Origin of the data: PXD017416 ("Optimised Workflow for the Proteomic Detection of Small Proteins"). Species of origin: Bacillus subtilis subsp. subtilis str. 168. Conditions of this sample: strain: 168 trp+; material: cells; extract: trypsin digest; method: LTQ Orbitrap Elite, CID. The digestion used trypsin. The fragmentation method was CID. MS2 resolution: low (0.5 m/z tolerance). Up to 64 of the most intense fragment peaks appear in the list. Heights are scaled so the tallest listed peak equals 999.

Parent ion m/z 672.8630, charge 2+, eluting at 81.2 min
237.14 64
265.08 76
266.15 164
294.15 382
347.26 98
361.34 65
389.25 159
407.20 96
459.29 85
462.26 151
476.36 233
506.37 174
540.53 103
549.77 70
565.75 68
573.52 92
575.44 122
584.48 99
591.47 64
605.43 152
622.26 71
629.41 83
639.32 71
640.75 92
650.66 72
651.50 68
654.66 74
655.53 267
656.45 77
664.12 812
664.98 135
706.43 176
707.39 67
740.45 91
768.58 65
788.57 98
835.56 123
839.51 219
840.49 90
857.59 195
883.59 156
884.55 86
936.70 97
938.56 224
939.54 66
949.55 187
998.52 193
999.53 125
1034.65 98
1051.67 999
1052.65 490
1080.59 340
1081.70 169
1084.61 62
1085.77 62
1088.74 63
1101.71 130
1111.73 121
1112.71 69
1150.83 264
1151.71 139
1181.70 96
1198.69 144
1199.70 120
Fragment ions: 347.26: y3, 462.26: y4, 740.45: y6, 839.51: y7, 938.56: y8, 1051.67: y9, 1150.83: y10, 294.15: b2, 407.20: b3, 506.37: b4, 605.43: b5, 768.58: b6, 883.59: b7, 998.52: b8, 1111.73: b9, 1198.69: b10, 1034.65: y9-NH3, 389.25: b3-H2O, 266.15: a2, 664.12: precursor-H2O 2+, 840.49: y7 13C, 884.55: b7 13C, 939.54: y8 13C, 999.53: b8 13C, 1052.65: y9 13C, 1112.71: b9 13C, 1151.71: y10 13C, 1199.70: b10 13C
Proposed peptide: H(+57.02)VLVVYDDLSK [50%]; (+57.02)-HVLVVYDDLSK [40%]
Protein: ATP synthase subunit alpha (atpA, P37808)
Location: 255-265